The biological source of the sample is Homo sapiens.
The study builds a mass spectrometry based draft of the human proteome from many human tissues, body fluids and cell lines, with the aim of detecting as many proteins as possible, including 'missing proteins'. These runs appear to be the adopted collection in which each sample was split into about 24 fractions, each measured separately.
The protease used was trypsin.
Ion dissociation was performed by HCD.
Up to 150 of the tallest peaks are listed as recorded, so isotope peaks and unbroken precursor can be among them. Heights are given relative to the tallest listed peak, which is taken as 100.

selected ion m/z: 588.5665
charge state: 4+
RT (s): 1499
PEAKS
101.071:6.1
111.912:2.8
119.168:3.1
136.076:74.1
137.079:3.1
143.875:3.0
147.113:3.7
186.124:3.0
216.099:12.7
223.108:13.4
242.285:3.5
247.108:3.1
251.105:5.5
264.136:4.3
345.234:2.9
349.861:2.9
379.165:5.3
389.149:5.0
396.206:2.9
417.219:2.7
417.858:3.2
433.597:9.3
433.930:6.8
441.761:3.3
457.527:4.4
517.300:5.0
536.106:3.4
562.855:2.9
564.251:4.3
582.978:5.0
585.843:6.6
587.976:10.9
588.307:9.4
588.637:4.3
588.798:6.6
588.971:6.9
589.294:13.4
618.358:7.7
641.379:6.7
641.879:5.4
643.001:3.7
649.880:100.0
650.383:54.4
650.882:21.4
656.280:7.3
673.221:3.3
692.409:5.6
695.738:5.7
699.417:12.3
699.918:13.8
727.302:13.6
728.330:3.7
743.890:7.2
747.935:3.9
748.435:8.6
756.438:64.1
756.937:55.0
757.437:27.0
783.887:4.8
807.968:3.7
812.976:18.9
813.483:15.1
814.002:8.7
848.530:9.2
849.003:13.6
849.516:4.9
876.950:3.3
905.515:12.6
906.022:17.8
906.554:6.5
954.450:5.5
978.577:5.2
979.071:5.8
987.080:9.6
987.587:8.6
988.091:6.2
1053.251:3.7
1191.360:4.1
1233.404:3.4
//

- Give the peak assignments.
  147.113 y1 +K | 649.880 y10(2+) | 433.597 y10(3+) | 699.417 y11(2+) +V | 756.438 y12(2+) +N | 812.976 y13(2+) +L | 905.515 y15(2+) +NA | 251.105 b2 +YS | 379.165 b3 +Q | 656.280 b5 +YN | 727.302 b6 +A | 954.450 b8 +LN | 641.379 y10-NH3(2+) | 747.935 y12-NH3(2+) | 223.108 a2 | 216.099 int(SQ) | 101.071 immonium Q | 136.076 immonium Y | 137.079 immonium Y iso1 | 433.930 y10(3+) iso1 | 641.879 y10-NH3(2+) iso1 | 650.383 y10(2+) iso1 | 650.882 y10(2+) iso2 | 699.918 y11(2+) iso1 | 756.937 y12(2+) iso1 | 757.437 y12(2+) iso2 | 813.483 y13(2+) iso1 | 906.022 y15(2+) iso1

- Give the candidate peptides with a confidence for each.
  YSQYNALNVPLHNRRHQLK (99%)

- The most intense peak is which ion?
  At m/z 649.880: y10(2+), corresponding to the last 10 residues (PLHNRRHQLK), charge 2+.

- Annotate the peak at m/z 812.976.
  m/z 812.976 is identified as y13(2+), representing the last 13 residues (LNVPLHNRRHQLK), charge 2+.

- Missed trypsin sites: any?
  2: after R14 and R15.

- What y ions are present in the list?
  y1, y10, y11, y12, y13 and y15.